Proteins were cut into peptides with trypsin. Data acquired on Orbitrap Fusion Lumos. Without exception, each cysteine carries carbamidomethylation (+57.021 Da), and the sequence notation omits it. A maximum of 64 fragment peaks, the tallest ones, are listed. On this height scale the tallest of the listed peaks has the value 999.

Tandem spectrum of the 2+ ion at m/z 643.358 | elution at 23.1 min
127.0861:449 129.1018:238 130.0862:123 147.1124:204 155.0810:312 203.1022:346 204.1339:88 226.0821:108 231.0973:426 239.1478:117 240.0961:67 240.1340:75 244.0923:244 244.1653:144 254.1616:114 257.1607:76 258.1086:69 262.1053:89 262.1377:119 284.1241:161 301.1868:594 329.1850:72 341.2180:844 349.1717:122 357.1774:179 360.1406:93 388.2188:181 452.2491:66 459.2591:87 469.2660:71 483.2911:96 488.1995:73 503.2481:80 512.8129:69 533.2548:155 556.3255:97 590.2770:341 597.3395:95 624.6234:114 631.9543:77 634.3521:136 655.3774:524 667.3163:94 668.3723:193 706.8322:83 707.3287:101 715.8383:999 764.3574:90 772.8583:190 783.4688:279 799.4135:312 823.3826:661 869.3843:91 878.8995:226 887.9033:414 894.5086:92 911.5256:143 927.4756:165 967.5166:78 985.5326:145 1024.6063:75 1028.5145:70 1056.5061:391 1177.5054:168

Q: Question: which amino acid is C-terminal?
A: Residue: lysine (K).

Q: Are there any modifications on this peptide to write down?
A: No.

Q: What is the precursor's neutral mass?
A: From (m/z − 1.00728) × 2 we get 1284.701 Da.

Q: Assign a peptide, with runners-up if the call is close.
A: SSSLQKPVASPGK
Confidence: 0.99

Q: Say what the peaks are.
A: 129.1018 = y1-H2O | 130.0862 = y1-NH3 | 147.1124 = y1 | 204.1339 = y2 | 244.0923 = b3-H2O | 262.1053 = b3 | 301.1868 = y3 | 357.1774 = b4-H2O | 388.2188 = y4 | 452.2491 = int. PVASP | 459.2591 = y5 | 503.2481 = b5 | 512.8129 = y10^2 | 556.3255 = y11^2 | 634.3521 = precursor-H2O^2 | 655.3774 = y7 | 783.4688 = y8 | 894.5086 = y9-NH3 | 911.5256 = y9 | 967.5166 = b10-H2O | 985.5326 = b10 | 1024.6063 = y10

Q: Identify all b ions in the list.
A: b3, b5 and b10.

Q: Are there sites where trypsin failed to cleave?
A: It has none.

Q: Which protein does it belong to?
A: Complex I intermediate-associated protein 30, mitochondrial (NDUFAF1, Q9Y375), residues 36 to 48.